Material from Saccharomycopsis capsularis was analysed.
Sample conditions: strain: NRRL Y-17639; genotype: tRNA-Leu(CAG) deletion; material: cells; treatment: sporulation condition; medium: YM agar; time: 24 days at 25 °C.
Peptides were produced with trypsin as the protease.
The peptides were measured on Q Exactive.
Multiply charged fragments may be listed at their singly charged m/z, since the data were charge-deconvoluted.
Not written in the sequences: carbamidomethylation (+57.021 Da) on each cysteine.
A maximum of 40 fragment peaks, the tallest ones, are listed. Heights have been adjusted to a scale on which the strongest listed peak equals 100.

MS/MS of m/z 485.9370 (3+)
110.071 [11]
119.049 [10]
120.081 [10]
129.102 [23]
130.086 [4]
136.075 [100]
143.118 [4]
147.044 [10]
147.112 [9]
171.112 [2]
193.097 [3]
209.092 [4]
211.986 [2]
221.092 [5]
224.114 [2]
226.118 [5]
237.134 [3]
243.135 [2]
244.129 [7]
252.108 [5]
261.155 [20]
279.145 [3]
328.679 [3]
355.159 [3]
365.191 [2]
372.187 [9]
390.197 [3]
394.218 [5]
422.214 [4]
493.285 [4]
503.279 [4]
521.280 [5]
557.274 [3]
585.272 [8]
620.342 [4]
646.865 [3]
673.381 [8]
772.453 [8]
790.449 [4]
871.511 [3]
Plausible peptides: {"YGLNHVVGLIENK": "99%"}
Modified residues: none
Calculated mass: 1454.7882 Da
Precursor error: +0.7 ppm
Bonds covered: 9 of 12
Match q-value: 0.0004
Precursor neutral mass: 1454.789 Da
Order not shown by the fragments: L3-H5, G8-L9
Identified fragments:
m/z 110.071: immonium H
m/z 129.102: y(1)-H2O
m/z 130.086: y(1)-NH3
m/z 136.075: immonium Y
m/z 143.118: int. GL-CO
m/z 147.112: y(1)
m/z 171.112: int. GL
m/z 193.097: a(2)
m/z 221.092: b(2)
m/z 224.114: int. NH-CO
m/z 237.134: int. HV
m/z 243.135: y(4)-H2O++
m/z 244.129: y(2)-NH3
m/z 252.108: int. NH
m/z 261.155: y(2)
m/z 328.679: y(6)-NH3++
m/z 365.191: int. LNH
m/z 372.187: y(3)-H2O
m/z 390.197: y(3)
m/z 422.214: int. GLNH
m/z 503.279: y(4)
m/z 585.272: b(5)
m/z 646.865: y(12)++
m/z 673.381: y(6)
m/z 772.453: y(7)
m/z 871.511: y(8)